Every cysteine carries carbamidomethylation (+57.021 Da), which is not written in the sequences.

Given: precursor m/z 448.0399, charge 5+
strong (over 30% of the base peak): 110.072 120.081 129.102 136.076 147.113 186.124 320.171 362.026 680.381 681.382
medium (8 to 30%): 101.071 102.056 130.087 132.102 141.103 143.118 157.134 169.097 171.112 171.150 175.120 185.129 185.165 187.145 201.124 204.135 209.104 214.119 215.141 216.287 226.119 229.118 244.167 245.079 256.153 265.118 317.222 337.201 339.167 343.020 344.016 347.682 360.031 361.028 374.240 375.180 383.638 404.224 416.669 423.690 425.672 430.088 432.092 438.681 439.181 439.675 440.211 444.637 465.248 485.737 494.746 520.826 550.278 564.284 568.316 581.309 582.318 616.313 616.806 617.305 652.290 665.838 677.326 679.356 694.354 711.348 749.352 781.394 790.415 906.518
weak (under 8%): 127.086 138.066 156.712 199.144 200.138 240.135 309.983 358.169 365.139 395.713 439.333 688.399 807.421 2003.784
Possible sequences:
* KAHIEDIVVDKEYQGHGIGK (prob. 99%)
Mods: none
Molecular formula: C99H158N28O31
Calculated mass: 2235.1648 Da
Precursor error: -0.7 ppm
Intensity explained: 44%
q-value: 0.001
From protein: Glucosamine 6-phosphate N-acetyltransferase (H312_03220, A0A059EWV6)
Neutral mass: 2235.163 Da
Order taken from the database: K1-A2, I4-D6, D10-K11, E12-Q14
Explained peaks: y1+ (147.113), y2+ (204.135), y3+ (317.222), y4+ (374.240), y5++ (256.153), y6+ (568.316), y9++ (494.746), y11++ (616.313), y12++ (665.838), b2+ (200.138), b3+ (337.201), b6+ (694.354), b6++ (347.682), b7+ (807.421), b7++ (404.224), b8+ (906.518), y1-H2O+ (129.102), y1-NH3+ (130.087), y2-H2O+ (186.124), y7-NH3+ (679.356), y9-H2O++ (485.737), y10-NH3++ (550.278), b3-NH3+ (320.171), b6-NH3+ (677.326), b6-NH3++ (339.167), b7-NH3+ (790.415), b7-NH3++ (395.713), precursor-NH3^5 (444.637), immonium Q (101.071), immonium E (102.056), immonium H (110.072), immonium Y (136.076)

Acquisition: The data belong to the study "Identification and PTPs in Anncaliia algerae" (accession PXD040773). Origin (species): Anncaliia algerae. Conditions of this sample: material: purified polar tubes from germinated spores; extract: 2.5% SDS extract. Proteins were subjected to digestion with trypsin. Instrument: Q Exactive HF, HCD.